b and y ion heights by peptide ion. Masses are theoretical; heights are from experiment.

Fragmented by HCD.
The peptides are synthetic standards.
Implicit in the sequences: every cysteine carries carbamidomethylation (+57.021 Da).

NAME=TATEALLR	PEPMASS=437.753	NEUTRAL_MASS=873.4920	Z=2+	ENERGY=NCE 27
# Mass	Abundance %	ion
173.092	46.00	b2
175.119	8.00	y1
274.140	5.00	b3
288.203	7.00	y2
351.711	10.00	y6²⁺
401.287	14.00	y3
472.324	52.00	y4
601.367	36.01	y5
702.414	100.00	y6
773.452	9.00	y7
END

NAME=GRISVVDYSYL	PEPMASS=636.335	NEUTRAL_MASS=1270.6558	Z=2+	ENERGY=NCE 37
# Mass	Abundance %	ion
132.102	11.00	y1
214.130	3.00	b2
295.165	21.00	y2
327.214	2.00	b3
364.208	2.00	b7²⁺
414.246	3.00	b4
513.314	16.00	b5
612.383	21.00	b6
727.410	100.00	b7
890.473	18.01	b8
977.505	31.01	b9
1140.568	4.00	b10
END

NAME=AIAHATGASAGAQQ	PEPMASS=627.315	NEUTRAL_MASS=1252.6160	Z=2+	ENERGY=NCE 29
# Mass	Abundance %	ion
147.076	100.00	y1
185.128	4.00	b2
275.135	42.99	y2
346.172	8.00	y3
390.704	5.00	b9²⁺
393.224	13.00	b4
403.194	12.00	y4
426.222	13.00	b10²⁺
454.733	39.99	b11²⁺
464.262	22.00	b5
474.231	5.00	y5
490.251	17.00	b12²⁺
554.281	5.00	b13²⁺
561.263	8.00	y6
565.309	18.99	b6
622.331	11.00	b7
632.300	2.00	y7
689.321	4.00	y8
693.368	32.01	b8
780.400	21.00	b9
790.369	2.00	y9
851.437	28.00	b10
908.458	42.99	b11
979.496	64.99	b12
1069.502	2.00	y12
1107.554	45.00	b13
END

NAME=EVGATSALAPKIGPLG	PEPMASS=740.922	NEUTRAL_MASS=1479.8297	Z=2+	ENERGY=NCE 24
# Mass	Abundance %	ion
229.118	5.00	b2
286.140	6.00	b3
286.176	5.00	y3
343.198	8.00	y4
357.177	10.00	b4
456.282	4.00	y5
458.225	9.00	b5
545.257	4.00	b6
584.377	3.00	y6
616.294	12.00	b7
626.867	2.00	y14²⁺
676.401	1.00	y15²⁺
681.429	100.00	y7
703.406	2.00	b15²⁺
729.378	14.00	b8
752.466	58.98	y8
800.415	18.01	b9
865.551	41.99	y9
936.588	18.01	y10
1023.620	26.00	y11
1124.667	18.99	y12
1138.647	4.00	b12
1195.704	4.00	y13
1252.726	6.00	y14
END

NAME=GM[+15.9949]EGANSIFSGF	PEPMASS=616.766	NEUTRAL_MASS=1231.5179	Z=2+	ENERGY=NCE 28
# Mass	Abundance %	ion
166.086	100.00	y1
205.064	8.00	b2
223.108	54.98	y2
310.140	37.99	y3
334.107	8.00	b3
457.208	35.01	y4
462.165	4.00	b5
570.292	4.00	y5
576.208	6.00	b6
657.324	4.00	y6
663.240	8.00	b7
776.324	10.00	b8
923.393	6.00	b9
END

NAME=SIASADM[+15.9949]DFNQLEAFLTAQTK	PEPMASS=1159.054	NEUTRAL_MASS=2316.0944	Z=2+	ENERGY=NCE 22
# Mass	Abundance %	ion
248.160	28.56	y2
376.219	42.85	y3
447.256	71.44	y4
545.257	14.28	b6
548.304	100.00	y5
661.388	85.69	y6
807.319	14.28	b8
808.456	57.13	y7
879.493	57.13	y8
954.387	14.28	b9
979.962	14.28	y17²⁺
1008.536	57.13	y9
1023.478	71.44	y18²⁺
1058.996	100.00	y19²⁺
1068.430	14.28	b10
1121.620	42.85	y10
1196.489	14.28	b11
1249.679	14.28	y11
1309.573	14.28	b12
1363.722	28.56	y12
1438.615	28.56	b13
1509.653	14.28	b14
END

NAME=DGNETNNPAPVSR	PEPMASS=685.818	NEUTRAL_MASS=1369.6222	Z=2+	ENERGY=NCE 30
# Mass	Abundance %	ion
173.056	2.00	b2
175.119	4.00	y1
262.151	18.01	y2
287.099	12.00	b3
361.219	3.00	y3
416.141	10.00	b4
458.272	70.02	y4
478.251	3.00	y9²⁺
517.189	4.00	b5
529.309	11.00	y5
626.362	100.00	y6
631.232	4.00	b6
740.405	26.00	y7
745.275	7.00	b7
854.448	25.00	y8
913.365	3.00	b9
955.496	26.00	y9
1084.538	7.00	y10
END

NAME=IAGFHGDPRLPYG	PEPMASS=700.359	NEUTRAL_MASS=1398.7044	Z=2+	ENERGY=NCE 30
# Mass	Abundance %	ion
185.128	4.00	b2
242.150	7.00	b3
336.155	6.00	y3
449.239	1.00	y4
506.254	22.00	y9²⁺
526.277	8.00	b5
579.788	3.00	y10²⁺
581.312	1.00	b11²⁺
583.299	2.00	b6
608.299	10.00	y11²⁺
643.817	11.00	y12²⁺
662.844	2.00	b12²⁺
698.326	38.99	b7
702.393	100.00	y6
817.420	1.00	y7
874.442	9.00	y8
951.480	1.00	b9
1011.501	7.00	y9
1064.564	1.00	b10
1215.591	2.00	y11
END